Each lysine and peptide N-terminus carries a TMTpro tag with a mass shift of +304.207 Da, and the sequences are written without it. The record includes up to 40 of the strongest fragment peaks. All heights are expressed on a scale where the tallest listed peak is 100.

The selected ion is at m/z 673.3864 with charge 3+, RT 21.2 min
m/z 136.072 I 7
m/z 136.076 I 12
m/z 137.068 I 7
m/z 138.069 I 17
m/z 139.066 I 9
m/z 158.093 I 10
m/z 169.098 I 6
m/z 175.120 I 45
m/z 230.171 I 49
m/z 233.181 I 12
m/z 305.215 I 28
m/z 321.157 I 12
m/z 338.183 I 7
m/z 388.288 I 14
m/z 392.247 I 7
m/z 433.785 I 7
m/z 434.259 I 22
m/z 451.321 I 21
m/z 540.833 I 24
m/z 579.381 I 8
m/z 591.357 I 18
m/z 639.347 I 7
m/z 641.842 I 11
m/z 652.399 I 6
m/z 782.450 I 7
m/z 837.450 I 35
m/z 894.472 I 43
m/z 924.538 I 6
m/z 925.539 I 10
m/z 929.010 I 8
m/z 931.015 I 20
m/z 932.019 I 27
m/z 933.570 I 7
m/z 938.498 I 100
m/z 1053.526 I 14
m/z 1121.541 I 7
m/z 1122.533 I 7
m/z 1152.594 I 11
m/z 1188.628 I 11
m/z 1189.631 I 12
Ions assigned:
136.076: Y immonium
158.093: y(1)-NH3
175.120: y(1)
305.215: tag ion
321.157: y(2)-NH3
338.183: y(2)
433.785: b(2)^2+
434.259: b(1)
540.833: b(4)^2+
591.357: b(5)^2+
639.347: y(5)
782.450: b(9)-H2O^2+
837.450: y(7)
938.498: y(8)
1053.526: y(9)
1152.594: y(10)
Proposed sequence: EKVDTPTTTVYR
How sure: very strong
Modified residues: only the fixed ones
Chemical formula: C77[13C]14H150N18[15N]4O28
Calculated mass: 2017.1341 Da
Precursor error: +1.6 ppm
Explained intensity: 52%
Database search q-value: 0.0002
Source protein: Threonine--tRNA ligase 2, cytoplasmic (Tars3, Q8BLY2)
Location: 309-320
Taxon: Mus musculus
Measured neutral mass: 2017.137 Da

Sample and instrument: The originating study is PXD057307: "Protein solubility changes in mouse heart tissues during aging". Sample source (organism): Mus musculus. Sample details: material: heart tissue; fraction: 31. Digestion enzyme: trypsin. Instrument = Q Exactive HF; fragmentation = HCD.